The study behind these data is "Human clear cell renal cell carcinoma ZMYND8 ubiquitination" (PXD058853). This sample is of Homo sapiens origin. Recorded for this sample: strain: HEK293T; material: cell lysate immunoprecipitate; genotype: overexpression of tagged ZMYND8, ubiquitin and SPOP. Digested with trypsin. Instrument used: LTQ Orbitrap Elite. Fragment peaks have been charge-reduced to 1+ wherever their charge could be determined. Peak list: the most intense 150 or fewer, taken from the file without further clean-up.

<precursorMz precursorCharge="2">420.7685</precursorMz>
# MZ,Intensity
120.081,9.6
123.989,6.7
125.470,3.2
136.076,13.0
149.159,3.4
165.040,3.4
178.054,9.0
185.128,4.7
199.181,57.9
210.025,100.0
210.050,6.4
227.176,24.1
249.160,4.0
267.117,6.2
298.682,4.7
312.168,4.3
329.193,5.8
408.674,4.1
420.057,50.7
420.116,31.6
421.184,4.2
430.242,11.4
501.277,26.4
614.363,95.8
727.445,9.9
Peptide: IIIATPGR, probability 50%; or ILIATPGR, probability 50%
I/L variants: identical fragment masses.
Interpreted peaks under the best match: int(IA) at 185.13, a2 at 199.18, b2 at 227.18, y6-H2O++ at 298.68, y3-NH3 at 312.17, y3 at 329.19, y4 at 430.24, y5 at 501.28, y6 at 614.36, y7 at 727.45